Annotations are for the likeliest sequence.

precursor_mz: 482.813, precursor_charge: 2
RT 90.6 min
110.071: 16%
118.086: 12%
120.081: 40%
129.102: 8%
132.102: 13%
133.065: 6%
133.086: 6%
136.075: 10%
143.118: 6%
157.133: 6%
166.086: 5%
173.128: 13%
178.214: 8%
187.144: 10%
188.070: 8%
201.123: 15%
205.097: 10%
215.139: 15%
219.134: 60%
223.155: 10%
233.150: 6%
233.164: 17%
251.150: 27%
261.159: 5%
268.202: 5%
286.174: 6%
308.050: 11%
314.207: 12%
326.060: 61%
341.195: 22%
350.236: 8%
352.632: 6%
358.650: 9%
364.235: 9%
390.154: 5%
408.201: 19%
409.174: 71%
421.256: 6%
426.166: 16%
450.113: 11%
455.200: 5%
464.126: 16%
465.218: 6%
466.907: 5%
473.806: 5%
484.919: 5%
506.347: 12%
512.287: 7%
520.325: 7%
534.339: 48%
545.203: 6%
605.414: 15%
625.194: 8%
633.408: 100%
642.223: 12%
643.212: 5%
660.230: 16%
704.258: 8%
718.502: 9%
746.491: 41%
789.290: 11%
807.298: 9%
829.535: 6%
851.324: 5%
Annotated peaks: y1 118.086; y2 219.134; b2 251.150; b3 364.235; b4 421.256; b5 534.339; b6 633.408; b7 746.491; y2-H2O 201.123; y3-H2O 314.207; b8-H2O 829.535; a2 223.155; a5 506.347; a6 605.414; a7 718.502; precursor-H2O 2+ 473.806; Imm-H 110.071
ID: HLLGLVLTV
Assignment confidence: 0.99
Not ruled out: -
PTMs: none
Theoretical neutral mass: 963.6117 Da
Intensity explained: 41%
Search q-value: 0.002
Protein: C5a anaphylatoxin chemotactic receptor 2 (C5AR2, Q9P296)
Protein positions: 250-258
Protein's organism: Homo sapiens
Measured neutral mass: 963.611 Da
Residues the ladder does not order: H1-L2

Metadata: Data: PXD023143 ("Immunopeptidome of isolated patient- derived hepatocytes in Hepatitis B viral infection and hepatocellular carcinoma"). Taxonomy: Homo sapiens. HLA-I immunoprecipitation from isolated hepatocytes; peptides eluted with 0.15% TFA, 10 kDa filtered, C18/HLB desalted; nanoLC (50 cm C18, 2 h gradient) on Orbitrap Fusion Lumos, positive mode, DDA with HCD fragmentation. Sample conditions: extract: HLA-I bound peptides (immunoprecipitation). Measurement was carried out with no protease digestion. Precursors were fragmented using HCD; instrument: Orbitrap Fusion Lumos.